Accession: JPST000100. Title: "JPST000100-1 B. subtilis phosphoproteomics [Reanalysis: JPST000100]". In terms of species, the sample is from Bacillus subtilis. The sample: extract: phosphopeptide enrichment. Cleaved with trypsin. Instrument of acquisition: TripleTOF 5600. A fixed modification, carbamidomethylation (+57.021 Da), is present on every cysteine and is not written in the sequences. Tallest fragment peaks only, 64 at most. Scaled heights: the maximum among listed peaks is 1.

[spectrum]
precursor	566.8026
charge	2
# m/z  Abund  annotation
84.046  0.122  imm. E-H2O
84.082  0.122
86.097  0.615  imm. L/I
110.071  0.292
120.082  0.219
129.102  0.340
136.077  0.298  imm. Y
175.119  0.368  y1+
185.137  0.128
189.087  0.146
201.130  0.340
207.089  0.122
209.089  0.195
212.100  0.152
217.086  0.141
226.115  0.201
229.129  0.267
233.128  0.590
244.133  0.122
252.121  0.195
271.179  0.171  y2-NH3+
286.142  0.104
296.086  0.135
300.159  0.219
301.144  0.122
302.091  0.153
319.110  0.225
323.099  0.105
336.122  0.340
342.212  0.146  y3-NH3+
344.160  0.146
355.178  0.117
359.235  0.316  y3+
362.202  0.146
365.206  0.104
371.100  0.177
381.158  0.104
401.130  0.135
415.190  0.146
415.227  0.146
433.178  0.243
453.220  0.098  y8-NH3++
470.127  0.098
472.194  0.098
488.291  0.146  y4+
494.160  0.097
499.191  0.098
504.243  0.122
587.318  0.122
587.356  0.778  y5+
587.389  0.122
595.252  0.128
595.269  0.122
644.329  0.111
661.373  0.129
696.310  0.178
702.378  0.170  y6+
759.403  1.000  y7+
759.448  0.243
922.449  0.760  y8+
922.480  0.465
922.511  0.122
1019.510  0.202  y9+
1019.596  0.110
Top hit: IPYGDVEALR
Confidence: confident
Next best: none in contention
Molecular formula: C51H81N13O16 | Bonds covered: 8 of 9 | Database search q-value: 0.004 | From protein: Ornithine aminotransferase (rocD, P38021) | Position in protein: 174-183 | Taxon: Bacillus subtilis | Neutral mass: 1131.591 Da | Specificity: one end was not made by the enzyme